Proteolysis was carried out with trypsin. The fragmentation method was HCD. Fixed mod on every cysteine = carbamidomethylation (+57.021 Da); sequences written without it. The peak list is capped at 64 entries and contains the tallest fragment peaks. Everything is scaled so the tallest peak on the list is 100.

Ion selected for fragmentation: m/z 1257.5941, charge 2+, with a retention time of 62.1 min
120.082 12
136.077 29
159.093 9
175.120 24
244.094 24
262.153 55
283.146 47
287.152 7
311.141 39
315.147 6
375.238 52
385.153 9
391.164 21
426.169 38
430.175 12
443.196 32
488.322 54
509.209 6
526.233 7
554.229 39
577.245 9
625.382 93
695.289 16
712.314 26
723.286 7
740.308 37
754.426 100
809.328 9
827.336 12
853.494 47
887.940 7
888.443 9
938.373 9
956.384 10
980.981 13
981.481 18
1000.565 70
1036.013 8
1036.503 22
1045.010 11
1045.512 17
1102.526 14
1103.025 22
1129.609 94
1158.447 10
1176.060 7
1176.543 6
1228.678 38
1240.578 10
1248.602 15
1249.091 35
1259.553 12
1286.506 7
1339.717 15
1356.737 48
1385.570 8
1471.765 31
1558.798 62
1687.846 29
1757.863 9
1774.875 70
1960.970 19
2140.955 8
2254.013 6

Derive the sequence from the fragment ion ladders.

Precursor at m/z 1257.5941 and 2+, hence neutral mass 2513.174 Da.

From the C-terminus, the y series, with water plus one proton (19.018) as its origin:
y1 175.120: +156.102 = R
y2 262.153: +87.033 = S
y3 375.238: +113.085 = L/I
y4 488.322: +113.084 = L/I
y5 625.382: +137.060 = H
y6 754.426: +129.044 = E
y7 853.494: +99.068 = V
y8 1000.565: +147.071 = F
y9 1129.609: +129.044 = E
y10 1228.678: +99.069 = V
y11 1356.737: +128.059 = Q
y12 1471.765: +115.028 = D
y13 1558.798: +87.033 = S
y14 1687.846: +129.048 = E
y15 1774.875: +87.029 = S
y16 1960.970: +186.095 = W
From the last y ion to the intact peptide (MH+): 553.21 = an unread stretch

b series (read from the N-terminus; start 1.007, a proton):
b2 311.141: +310.134 = a gap that fits F + Y (order open)
b3 426.169: +115.028 = D
b4 554.229: +128.060 = Q
b5 740.308: +186.079 = W
b6 827.336: +87.028 = S
b7 956.384: +129.048 = E
b9 1158.447: +202.063 = a gap that fits A + M, or D + S (order open)
b10 1286.506: +128.059 = Q
b11 1385.570: +99.064 = V

Result: <310.134>DQWSESDQVEFVEHLLSR, incomplete where a mass is shown. Any L could be I.

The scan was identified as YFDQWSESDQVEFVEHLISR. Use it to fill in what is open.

310.134 Da is YF, whose residues add up to 310.132.
Whole peptide: calculated 2513.150 Da, measured 2513.174.

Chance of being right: 99%
Fragment matches: 175.120 -> y1 +R | 262.153 -> y2 +S | 375.238 -> y3 +I | 488.322 -> y4 +L | 625.382 -> y5 +H | 754.426 -> y6 +E | 853.494 -> y7 +V | 1000.565 -> y8 +F | 1129.609 -> y9 +E | 1228.678 -> y10 +V | 1356.737 -> y11 +Q | 1471.765 -> y12 +D | 1558.798 -> y13 +S | 1687.846 -> y14 +E | 1774.875 -> y15 +S | 887.940 -> y15^2 | 1960.970 -> y16 +W | 980.981 -> y16^2 | 1045.010 -> y17^2 +Q | 1102.526 -> y18^2 +D | 1176.060 -> y19^2 +F | 311.141 -> b2 +YF | 426.169 -> b3 +D | 554.229 -> b4 +Q | 740.308 -> b5 +W | 827.336 -> b6 +S | 956.384 -> b7 +E | 1158.447 -> b9 +SD | 1286.506 -> b10 +Q | 1385.570 -> b11 +V | 1339.717 -> y11-NH3 | 1036.013 -> y17-H2O^2 | 1036.503 -> y17-NH3^2 | 723.286 -> b5-NH3 | 809.328 -> b6-H2O | 938.373 -> b7-H2O | 283.146 -> a2 | 526.233 -> a4 | 712.314 -> a5 | 244.094 -> int(DQ) | 287.152 -> int(QW-CO) | 315.147 -> int(QW) | 391.164 -> int(FDQ) | 430.175 -> int(DQW) | 577.245 -> int(FDQW) | 120.082 -> F immonium | 136.077 -> Y immonium | 159.093 -> W immonium | 888.443 -> y15^2 M+1 | 981.481 -> y16^2 M+1 | 1045.512 -> y17^2 M+1 | 1103.025 -> y18^2 M+1